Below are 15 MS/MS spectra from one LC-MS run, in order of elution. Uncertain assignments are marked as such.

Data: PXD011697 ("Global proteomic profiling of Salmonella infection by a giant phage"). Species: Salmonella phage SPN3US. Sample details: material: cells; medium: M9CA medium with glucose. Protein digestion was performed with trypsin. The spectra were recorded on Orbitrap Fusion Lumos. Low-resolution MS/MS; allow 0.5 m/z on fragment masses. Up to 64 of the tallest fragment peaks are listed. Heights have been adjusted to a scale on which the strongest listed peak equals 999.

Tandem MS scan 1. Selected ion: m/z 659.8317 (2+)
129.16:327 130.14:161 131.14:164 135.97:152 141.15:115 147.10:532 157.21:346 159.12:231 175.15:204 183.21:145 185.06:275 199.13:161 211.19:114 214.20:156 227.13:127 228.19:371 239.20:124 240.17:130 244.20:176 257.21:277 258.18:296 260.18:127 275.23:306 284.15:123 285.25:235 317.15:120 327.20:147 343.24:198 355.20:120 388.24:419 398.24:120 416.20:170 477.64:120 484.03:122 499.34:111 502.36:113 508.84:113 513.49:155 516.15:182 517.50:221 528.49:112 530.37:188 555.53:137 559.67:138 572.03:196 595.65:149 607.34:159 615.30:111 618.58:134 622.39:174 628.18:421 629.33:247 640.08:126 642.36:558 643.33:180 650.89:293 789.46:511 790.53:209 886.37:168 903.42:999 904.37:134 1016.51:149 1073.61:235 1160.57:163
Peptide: ASSGLNEE[Methyl]EIQK
Estimated probability: 50%
Also possible: ASSGLNE[Methyl]EEIQK 35%
Measured neutral mass: 1317.649 Da
Ions assigned under the best match: 129.16 y1-18 | 131.14 a2 | 141.15 b2-18 | 147.10 y1 | 159.12 b2 | 228.19 b3-18 | 257.21 y2-18 | 258.18 y2-17 | 275.23 y2 | 285.25 b4-18 | 388.24 y3 | 398.24 b5-18 | 416.20 b5 | 499.34 y4-18 | 508.84 y8(2+) | 517.50 y4 | 530.37 b6 | 642.36 b7-17 or y5-18 | 650.89 p-18(2+) | 789.46 y6 | 790.53 y6 isotope | 903.42 y7 | 904.37 y7 isotope | 1016.51 y8 | 1073.61 y9 | 1160.57 y10

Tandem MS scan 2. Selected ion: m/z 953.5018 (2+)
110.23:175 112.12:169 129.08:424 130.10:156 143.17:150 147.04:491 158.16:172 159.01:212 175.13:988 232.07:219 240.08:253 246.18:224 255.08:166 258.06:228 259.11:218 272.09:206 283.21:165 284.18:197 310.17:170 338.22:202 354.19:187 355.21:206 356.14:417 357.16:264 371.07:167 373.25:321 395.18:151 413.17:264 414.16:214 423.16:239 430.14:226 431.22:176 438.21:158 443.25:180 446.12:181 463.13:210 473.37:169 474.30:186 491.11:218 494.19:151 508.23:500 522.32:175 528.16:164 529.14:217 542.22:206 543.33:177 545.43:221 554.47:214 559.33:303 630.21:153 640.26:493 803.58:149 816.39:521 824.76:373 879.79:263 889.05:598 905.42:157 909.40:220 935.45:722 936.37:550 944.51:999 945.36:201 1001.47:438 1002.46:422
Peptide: EQPGGAAHRPVFVWPTR selected as M+1
Estimated probability: 90%
Also possible: -
Modifications: none | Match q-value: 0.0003 | Measured neutral mass: 1904.989 Da (M+1 peak)
Ions assigned: 159.01 Imm-W | 175.13 y1 | 240.08 b2-18 | 258.06 b2 | 338.22 b3-17 | 355.21 b3 | 356.14 y3-17 | 373.25 y3 | 395.18 b4-17 | 522.32 b6-18 | 542.22 y4-17 | 559.33 y4 | 824.76 y15(2+) | 1001.47 y8 or b10

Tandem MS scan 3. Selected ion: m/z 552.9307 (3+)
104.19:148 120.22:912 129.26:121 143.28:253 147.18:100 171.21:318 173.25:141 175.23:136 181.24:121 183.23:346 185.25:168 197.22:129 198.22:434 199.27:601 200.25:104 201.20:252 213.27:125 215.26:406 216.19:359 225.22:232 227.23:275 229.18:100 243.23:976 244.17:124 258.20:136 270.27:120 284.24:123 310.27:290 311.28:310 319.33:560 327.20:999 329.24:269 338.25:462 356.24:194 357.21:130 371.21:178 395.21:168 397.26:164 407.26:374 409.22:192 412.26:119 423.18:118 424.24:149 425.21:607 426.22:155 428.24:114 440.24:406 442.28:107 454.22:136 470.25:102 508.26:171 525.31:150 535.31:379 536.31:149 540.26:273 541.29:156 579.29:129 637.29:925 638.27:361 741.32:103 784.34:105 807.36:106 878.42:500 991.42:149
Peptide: LDQALAEMFPDYSR selected as M+1
Estimated probability: 99%
Also possible: -
Modifications: none | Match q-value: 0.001 | Measured neutral mass: 1655.770 Da (M+1 peak)
Ions assigned: 104.19 Imm-M | 120.22 Imm-F | 175.23 y1 | 201.20 a2 | 213.27 y3(2+) | 229.18 b2 | 319.33 y5(2+) | 329.24 a3 | 371.21 b7(2+) | 425.21 y3 | 426.22 y3 isotope | 428.24 b4 | 540.26 y4 | 637.29 y5 | 638.27 y5 isotope | 741.32 b7 or b13(2+) | 784.34 y6

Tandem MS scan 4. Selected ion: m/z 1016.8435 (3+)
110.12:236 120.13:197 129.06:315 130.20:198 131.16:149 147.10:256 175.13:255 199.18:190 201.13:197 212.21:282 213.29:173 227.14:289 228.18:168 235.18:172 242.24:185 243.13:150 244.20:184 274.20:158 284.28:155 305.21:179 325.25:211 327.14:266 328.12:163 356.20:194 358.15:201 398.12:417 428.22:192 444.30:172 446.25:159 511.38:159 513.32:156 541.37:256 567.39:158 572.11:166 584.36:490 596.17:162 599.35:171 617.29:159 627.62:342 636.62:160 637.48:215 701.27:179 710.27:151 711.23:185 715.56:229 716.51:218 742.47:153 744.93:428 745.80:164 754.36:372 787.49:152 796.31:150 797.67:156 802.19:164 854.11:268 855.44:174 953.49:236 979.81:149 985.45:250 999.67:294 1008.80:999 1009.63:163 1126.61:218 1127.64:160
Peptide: LC[Carbamidomethyl]AEHNRPYMFSISTN[Deamidated]GTLLDRPLNK
Estimated probability: 50%
Also possible: LC[Carbamidomethyl]AEHN[Deamidated]RPYMFSISTNGTLLDRPLNK 10%; something else 40%
Measured neutral mass: 3047.509 Da
Ions assigned under the best match: 110.12 Imm-H | 120.13 Imm-F | 129.06 y1-18 | 147.10 y1 | 244.20 y2-17 | 274.20 b2 | 327.14 b3-18 | 356.20 y3-18 | 627.62 y5 | 710.27 b11(2+) | 715.56 y13(2+) | 742.47 y6 | 854.11 b14(2+) | 855.44 y7 | 1126.61 y10 | 1127.64 y10 isotope

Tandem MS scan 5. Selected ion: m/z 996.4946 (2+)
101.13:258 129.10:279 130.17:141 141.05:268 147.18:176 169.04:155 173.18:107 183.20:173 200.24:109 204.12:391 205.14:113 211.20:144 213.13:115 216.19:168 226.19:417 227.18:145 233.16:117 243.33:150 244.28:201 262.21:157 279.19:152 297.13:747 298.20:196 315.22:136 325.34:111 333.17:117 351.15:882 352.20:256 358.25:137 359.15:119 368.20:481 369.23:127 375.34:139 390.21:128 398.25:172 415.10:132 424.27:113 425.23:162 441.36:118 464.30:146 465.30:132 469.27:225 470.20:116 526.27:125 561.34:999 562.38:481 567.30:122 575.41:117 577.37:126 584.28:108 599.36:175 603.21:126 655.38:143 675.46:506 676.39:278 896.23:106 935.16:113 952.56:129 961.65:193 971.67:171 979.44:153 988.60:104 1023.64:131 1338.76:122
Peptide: APQATGESLDM[Dioxidation]AINPIFGK
Estimated probability: 90%
Also possible: -
Modifications: dioxidation on M11 | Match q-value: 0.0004 | Measured neutral mass: 1990.975 Da
Ions assigned: 129.10 y1-18 | 141.05 a2 | 147.18 y1 | 169.04 b2 | 204.12 y2 | 279.19 b3-18 | 297.13 b3 | 333.17 y3-18 | 351.15 y3 or b4-17 | 368.20 b4 | 369.23 b4 isotope | 464.30 y4 | 469.27 b5 | 526.27 b6 | 561.34 y5 | 562.38 y5 isotope | 655.38 b7 | 675.46 y6 | 676.39 y6 isotope

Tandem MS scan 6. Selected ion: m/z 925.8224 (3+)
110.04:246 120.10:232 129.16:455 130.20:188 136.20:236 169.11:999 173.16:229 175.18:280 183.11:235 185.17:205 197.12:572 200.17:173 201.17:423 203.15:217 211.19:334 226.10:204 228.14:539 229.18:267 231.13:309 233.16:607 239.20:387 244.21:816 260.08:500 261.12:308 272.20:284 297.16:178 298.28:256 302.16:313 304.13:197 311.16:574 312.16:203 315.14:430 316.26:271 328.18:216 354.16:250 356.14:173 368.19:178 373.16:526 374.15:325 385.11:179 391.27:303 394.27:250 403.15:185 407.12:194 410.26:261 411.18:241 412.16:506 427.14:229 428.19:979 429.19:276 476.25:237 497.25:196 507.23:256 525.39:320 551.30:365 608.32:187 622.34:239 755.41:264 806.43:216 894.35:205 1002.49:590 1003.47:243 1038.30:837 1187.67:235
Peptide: LSDGMPVPVNTLTFDGKPVALAGSYPK selected as M+1
Estimated probability: 90%
Also possible: -
Modifications: none | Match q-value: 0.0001 | Measured neutral mass: 2774.445 Da (M+1 peak)
Ions assigned: 120.10 Imm-F | 129.16 y1-18 | 136.20 Imm-Y | 173.16 a2 | 183.11 b2-18 | 201.17 b2 | 226.10 y2-18 | 244.21 y2 | 368.19 y7(2+) | 373.16 b4 | 407.12 y3 | 476.25 y4-18 or a5 | 551.30 y5 | 622.34 y6 | 806.43 y8 | 1002.49 y10 | 1003.47 y10 isotope | 1038.30 y20(2+) | 1187.67 y12

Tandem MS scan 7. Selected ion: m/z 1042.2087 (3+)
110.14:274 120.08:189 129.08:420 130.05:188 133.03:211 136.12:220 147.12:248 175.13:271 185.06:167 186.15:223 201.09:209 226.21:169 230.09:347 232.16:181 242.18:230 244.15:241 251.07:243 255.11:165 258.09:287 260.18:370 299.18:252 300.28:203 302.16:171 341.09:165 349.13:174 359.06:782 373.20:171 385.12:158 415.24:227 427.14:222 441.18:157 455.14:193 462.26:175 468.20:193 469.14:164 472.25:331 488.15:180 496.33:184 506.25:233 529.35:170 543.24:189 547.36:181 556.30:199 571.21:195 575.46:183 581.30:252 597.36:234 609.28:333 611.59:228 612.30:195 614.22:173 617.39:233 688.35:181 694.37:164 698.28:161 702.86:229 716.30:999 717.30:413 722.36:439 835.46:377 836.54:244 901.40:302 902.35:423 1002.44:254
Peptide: FPNHLIIGSDQIC[Carbamidomethyl]VLDGEITGKPLTEEK selected as M+1
Estimated probability: 90%
Also possible: -
Modifications: carbamidomethylation on C13 | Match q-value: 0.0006 | Measured neutral mass: 3123.604 Da (M+1 peak)
Ions assigned: 110.14 Imm-H | 120.08 Imm-F | 129.08 y1-18 | 147.12 y1 | 258.09 y2-18 | 341.09 b3-18 | 359.06 b3 | 468.20 a4 | 496.33 b4 | 506.25 y4 | 581.30 a5 | 609.28 b5 | 694.37 a6 | 716.30 y6 | 717.30 y6 isotope | 722.36 b6 | 835.46 b7 | 836.54 b7 isotope | 901.40 y8 | 1002.44 y9

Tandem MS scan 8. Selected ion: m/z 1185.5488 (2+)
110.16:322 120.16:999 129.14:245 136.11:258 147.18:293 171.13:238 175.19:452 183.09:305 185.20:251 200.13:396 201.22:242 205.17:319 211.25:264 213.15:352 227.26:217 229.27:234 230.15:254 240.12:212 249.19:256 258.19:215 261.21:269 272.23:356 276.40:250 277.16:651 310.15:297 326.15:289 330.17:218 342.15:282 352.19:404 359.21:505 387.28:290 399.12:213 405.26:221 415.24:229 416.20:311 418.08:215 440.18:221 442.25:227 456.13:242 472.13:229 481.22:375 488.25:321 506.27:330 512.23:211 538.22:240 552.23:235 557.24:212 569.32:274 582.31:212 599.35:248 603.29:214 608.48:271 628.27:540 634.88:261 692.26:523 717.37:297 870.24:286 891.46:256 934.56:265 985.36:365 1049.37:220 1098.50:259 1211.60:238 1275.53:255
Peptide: GFFEQAN[Deamidated]GGSVLLDEIGEM[Oxidation]SPR
Estimated probability: 85%
Also possible: GFFEQ[Deamidated]ANGGSVLLDEIGEM[Oxidation]SPR 5%
Modifications: deamidation on N7 and oxidation on M19 | Measured neutral mass: 2369.083 Da
Ions assigned under the best match: 120.16 Imm-F | 175.19 y1 | 205.17 b2 | 272.23 y2 | 342.15 y3-17 | 352.19 b3 | 359.21 y3 | 481.22 b4 | 488.25 y4-18 | 506.27 y4 | 692.26 y6 | 891.46 b9-18 | 934.56 y8 | 1049.37 y9 | 1275.53 y11

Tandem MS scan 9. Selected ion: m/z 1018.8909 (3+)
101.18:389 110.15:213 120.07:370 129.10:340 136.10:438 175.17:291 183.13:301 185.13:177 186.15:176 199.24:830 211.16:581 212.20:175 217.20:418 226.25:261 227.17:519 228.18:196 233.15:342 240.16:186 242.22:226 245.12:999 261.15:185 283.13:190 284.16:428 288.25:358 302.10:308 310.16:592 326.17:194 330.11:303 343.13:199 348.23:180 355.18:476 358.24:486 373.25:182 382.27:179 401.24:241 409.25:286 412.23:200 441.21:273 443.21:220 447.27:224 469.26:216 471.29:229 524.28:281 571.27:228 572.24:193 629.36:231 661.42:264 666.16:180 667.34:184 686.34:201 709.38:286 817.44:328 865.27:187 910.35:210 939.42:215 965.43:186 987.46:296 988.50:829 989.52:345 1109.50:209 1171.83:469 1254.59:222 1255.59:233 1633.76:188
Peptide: LLQPFIPLVVDGKPWQAYPTETIASNR selected as M+1
Estimated probability: 90%
Also possible: -
Modifications: none | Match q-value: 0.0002 | Measured neutral mass: 3053.651 Da (M+1 peak)
Ions assigned: 120.07 Imm-F | 136.10 Imm-Y | 175.17 y1 | 199.24 a2 | 227.17 b2 | 355.18 b3 | 447.27 y4 | 571.27 a5 | 661.42 y6 | 817.44 y14(2+) | 910.35 y16(2+) | 988.50 y9 | 989.52 y9 isotope | 1171.83 y21(2+) | 1633.76 y14

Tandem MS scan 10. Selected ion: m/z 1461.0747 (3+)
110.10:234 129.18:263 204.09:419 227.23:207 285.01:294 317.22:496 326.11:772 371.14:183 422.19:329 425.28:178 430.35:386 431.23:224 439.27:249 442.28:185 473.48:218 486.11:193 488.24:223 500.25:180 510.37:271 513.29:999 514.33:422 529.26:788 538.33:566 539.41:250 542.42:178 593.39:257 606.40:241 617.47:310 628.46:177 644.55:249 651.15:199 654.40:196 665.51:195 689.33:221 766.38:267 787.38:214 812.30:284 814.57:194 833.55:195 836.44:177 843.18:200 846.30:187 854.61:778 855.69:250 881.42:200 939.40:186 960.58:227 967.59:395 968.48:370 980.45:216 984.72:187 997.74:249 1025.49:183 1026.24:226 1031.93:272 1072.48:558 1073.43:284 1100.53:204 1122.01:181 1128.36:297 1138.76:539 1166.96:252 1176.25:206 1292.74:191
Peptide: ERAPYAVIGDATEEQHLSLHDNHFDNQPIDLPLDVLLGK selected as M+1
Estimated probability: 85%
Also possible: something else 15%
Modifications: none | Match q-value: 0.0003 | Measured neutral mass: 4380.202 Da (M+1 peak)
Ions assigned: 110.10 Imm-H | 129.18 y1-18 | 204.09 y2 | 317.22 y3 | 430.35 y4 | 529.26 y5 | 617.47 b5 | 644.55 y6 | 787.38 b7 | 836.44 y8-18 | 854.61 y8 | 855.69 y8 isotope | 939.40 b9-18 | 967.59 y9 | 984.72 b18(2+) | 1072.48 b10 | 1073.43 b10 isotope | 1100.53 b20-18(2+) or b29(3+) | 1138.76 b30(3+) | 1166.96 b21(2+) | 1292.74 y12 or b23(2+)

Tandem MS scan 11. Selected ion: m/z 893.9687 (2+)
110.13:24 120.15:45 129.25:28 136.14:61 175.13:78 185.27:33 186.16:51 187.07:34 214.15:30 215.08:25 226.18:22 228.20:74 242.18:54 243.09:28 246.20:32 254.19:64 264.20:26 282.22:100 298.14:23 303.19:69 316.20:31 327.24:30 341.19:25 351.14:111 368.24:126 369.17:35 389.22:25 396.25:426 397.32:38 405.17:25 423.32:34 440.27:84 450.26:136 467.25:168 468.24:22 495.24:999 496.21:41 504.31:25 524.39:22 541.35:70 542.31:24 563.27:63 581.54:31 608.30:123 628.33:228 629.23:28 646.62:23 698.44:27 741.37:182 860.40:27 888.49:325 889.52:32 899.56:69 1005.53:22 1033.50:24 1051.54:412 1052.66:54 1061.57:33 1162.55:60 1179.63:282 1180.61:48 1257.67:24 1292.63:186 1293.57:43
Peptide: [Glu->pyro-Glu]-EGLNVLQYFISTHGAR
Estimated probability: 75%
Also possible: something else 25%
Measured neutral mass: 1785.923 Da
Ions assigned: 110.13 Imm-H | 120.15 Imm-F | 136.14 Imm-Y | 175.13 y1 | 228.20 y2-18 | 246.20 y2 | 254.19 a3 | 264.20 b3-18 | 282.22 b3 | 303.19 y3 | 368.24 a4 | 396.25 b4 | 397.32 b4 isotope | 423.32 y4-17 | 440.27 y4 | 467.25 a5 | 495.24 b5 | 496.21 b5 isotope | 541.35 y5 | 542.31 y5 isotope | 608.30 b6 | 628.33 y6 | 629.23 y6 isotope | 741.37 y7 | 888.49 y8 | 889.52 y8 isotope | 899.56 b8 | 1033.50 y9-18 | 1051.54 y9 | 1052.66 y9 isotope | 1162.55 y10-17 | 1179.63 y10 | 1180.61 y10 isotope | 1292.63 y11 | 1293.57 y11 isotope

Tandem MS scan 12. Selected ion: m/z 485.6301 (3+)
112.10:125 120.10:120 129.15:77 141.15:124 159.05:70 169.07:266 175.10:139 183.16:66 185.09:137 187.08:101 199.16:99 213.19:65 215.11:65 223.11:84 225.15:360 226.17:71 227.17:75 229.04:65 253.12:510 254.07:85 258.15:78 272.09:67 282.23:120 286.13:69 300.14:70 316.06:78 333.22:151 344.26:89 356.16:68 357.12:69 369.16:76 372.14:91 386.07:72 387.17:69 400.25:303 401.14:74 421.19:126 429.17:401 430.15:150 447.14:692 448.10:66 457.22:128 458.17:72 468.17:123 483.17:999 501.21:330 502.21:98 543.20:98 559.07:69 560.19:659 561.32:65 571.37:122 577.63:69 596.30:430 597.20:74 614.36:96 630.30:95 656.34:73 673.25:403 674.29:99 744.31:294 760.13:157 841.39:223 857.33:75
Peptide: [Delta:H(2)C(2)]-LLFTIPALLNTGR
Estimated probability: 85%
Also possible: something else 15%
Modifications: an acetaldehyde adduct on the N-terminus | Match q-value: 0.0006 | Measured neutral mass: 1453.868 Da
Ions assigned: 112.10 a1 | 120.10 Imm-F | 175.10 y1 | 225.15 a2 | 253.12 b2 | 316.06 y3-17 | 333.22 y3 | 356.16 b6(2+) | 372.14 a3 | 400.25 b3 | 401.14 b3 isotope | 421.19 y8(2+) | 429.17 y4-18 | 447.14 y4 | 483.17 b4-18 | 501.21 b4 | 502.21 b4 isotope | 543.20 y5-17 | 560.19 y5 | 561.32 y5 isotope | 596.30 b5-18 | 597.20 b5-18 isotope | 614.36 b5 | 673.25 y6 | 674.29 y6 isotope | 744.31 y7 | 841.39 y8

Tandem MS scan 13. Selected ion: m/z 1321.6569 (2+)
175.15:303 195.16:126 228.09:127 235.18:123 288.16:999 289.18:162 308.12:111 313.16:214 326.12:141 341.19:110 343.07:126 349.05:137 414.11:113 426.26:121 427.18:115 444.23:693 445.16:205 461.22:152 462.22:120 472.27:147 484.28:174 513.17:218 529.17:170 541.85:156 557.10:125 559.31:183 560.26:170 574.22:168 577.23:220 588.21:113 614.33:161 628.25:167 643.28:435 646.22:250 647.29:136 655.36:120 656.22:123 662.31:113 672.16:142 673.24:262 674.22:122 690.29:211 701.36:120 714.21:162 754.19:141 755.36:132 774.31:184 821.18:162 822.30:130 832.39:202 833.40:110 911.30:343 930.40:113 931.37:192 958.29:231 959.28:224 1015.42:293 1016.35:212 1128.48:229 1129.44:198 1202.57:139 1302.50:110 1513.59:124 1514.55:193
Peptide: SFNLDLMHGLPDQTLEEALNDLR selected as M+1
Estimated probability: 95%
Also possible: -
Modifications: none | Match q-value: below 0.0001 | Measured neutral mass: 2641.299 Da (M+1 peak)
Ions assigned: 175.15 y1 | 235.18 b2 | 288.16 y2 | 349.05 b3 | 444.23 b4-18 | 462.22 b4 | 559.31 b5-18 | 577.23 b5 | 662.31 a6 | 673.24 b6-17 | 674.22 b6-17 isotope | 690.29 b6 | 701.36 y6 | 911.30 y16(2+) | 930.40 a8 | 958.29 b8 | 1015.42 b9 | 1016.35 b9 isotope | 1128.48 b10 | 1129.44 b10 isotope | 1513.59 y13

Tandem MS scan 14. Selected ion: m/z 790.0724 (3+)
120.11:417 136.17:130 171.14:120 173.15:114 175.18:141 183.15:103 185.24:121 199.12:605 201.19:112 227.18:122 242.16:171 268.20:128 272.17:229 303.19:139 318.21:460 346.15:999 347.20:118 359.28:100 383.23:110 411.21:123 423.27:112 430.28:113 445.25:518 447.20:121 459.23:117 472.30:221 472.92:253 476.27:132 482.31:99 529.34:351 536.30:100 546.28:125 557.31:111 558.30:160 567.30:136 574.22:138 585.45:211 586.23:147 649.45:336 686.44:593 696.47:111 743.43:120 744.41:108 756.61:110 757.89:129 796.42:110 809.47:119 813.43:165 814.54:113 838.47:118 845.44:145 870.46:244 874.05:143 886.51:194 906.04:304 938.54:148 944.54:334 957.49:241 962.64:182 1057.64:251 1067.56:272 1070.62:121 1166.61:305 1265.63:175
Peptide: [Delta:H(2)C(2)]-DGFVIAGGGGM[Oxidation]VVVEELEHALAR
Estimated probability: 90%
Also possible: -
Modifications: an acetaldehyde adduct on the N-terminus and oxidation on M11 | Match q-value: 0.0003 | Measured neutral mass: 2367.195 Da
Ions assigned: 120.11 Imm-F | 171.14 a2 | 175.18 y1 | 199.12 b2 | 318.21 a3 | 346.15 b3 | 359.28 y3 | 430.28 y4 | 445.25 b4 | 558.30 b5 | 567.30 y5 | 686.44 b7 | 696.47 y6 | 743.43 b8 | 756.61 y13(2+) | 809.47 y7 | 813.43 y15(2+) | 870.46 y17(2+) | 906.04 y18(2+) | 938.54 y8 | 962.64 y19(2+) | 1067.56 y9 | 1166.61 y10 | 1265.63 y11

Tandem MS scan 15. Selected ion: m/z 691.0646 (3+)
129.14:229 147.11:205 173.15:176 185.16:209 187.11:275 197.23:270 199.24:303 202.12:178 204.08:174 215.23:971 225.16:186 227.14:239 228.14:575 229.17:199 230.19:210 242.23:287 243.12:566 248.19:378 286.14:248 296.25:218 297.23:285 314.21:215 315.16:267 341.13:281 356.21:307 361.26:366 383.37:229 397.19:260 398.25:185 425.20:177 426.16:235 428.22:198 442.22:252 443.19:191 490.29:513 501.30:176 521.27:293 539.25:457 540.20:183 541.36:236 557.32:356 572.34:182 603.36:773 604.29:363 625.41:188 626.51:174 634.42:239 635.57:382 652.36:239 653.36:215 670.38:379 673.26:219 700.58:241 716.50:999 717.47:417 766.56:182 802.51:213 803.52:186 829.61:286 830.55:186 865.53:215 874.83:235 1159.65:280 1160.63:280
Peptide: ELLNSLLQGGDTLILELTK selected as M+1
Estimated probability: 99%
Also possible: -
Modifications: none | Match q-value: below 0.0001 | Measured neutral mass: 2070.172 Da (M+1 peak)
Ions assigned: 129.14 y1-18 | 147.11 y1 | 215.23 a2 | 225.16 b2-18 | 230.19 y2-18 | 243.12 b2 | 248.19 y2 | 356.21 b3 | 361.26 y3 | 442.22 a4 | 490.29 y4 | 539.25 b5-18 | 540.20 b5-18 isotope | 557.32 b5 | 603.36 y5 | 604.29 y5 isotope | 652.36 b6-18 | 670.38 b6 | 716.50 y6 | 717.47 y6 isotope | 829.61 y7 | 830.55 y7 isotope | 1159.65 y11